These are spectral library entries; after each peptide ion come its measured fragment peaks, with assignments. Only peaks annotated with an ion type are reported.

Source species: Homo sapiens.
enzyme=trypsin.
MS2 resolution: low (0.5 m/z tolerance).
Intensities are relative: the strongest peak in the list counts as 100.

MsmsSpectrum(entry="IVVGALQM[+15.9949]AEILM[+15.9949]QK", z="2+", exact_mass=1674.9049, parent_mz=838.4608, mass=np.array([1255.87, 1254.84, 1236.89, 1142.78, 1141.82, 1123.66, 1028.68, 995.62, 882.60, 829.65, 777.60, 732.58, 648.47, 535.34, 422.26]), RelativeIntensity=np.array([29, 46, 23, 25, 42, 41, 26, 35, 27, 36, 32, 100, 35, 57, 41]), ion=["b_12 iso1", "b_12", "y_10 or b_12-18", "b_11 iso1", "b_11", "y_9", "b_10", "y_8", "b_9-17", "precursor-18(2+)", "y_6", "y_13(2+)", "y_5", "y_4", "y_3"])
Certainty: 99%

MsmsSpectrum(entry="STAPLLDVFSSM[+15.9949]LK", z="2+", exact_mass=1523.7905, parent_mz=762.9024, mass=np.array([1266.87, 1265.80, 1055.69, 943.69, 942.55, 827.48, 809.43, 728.47, 698.52, 670.60, 669.03, 633.51, 581.38, 494.27]), RelativeIntensity=np.array([7, 20, 12, 7, 26, 15, 10, 15, 7, 7, 26, 100, 11, 9]), ion=["y_11 iso1", "y_11", "y_9", "y_8 iso1", "y_8", "y_7", "y_7-18", "y_6", "b_7", "a_7", "y_12(2+)", "y_11(2+)", "y_5", "y_4"])
Certainty: 99%

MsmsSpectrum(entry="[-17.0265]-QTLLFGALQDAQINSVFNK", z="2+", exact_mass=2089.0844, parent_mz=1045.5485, mass=np.array([1830.13, 1665.00, 1584.14, 1504.98, 1496.99, 1382.84, 1376.82, 1269.85, 1263.80, 1141.75, 1135.74, 1020.65, 955.70, 949.59, 882.99, 826.51, 821.49, 817.73, 714.55, 708.43, 643.44, 594.38, 586.24, 408.18]), RelativeIntensity=np.array([27, 57, 24, 67, 27, 100, 41, 19, 86, 47, 92, 40, 21, 53, 34, 68, 37, 24, 85, 54, 33, 25, 34, 43]), ion=["b_17", "b_16-18", "b_15", "y_14", "b_14", "b_13", "y_12", "b_12", "y_11", "b_11", "y_10", "y_9", "b_9", "y_8", "y_16(2+)", "y_15(2+)", "y_7", "y_15-18(2+)", "b_7", "y_6", "b_6", "y_5", "b_5", "y_3"])
Certainty: 99%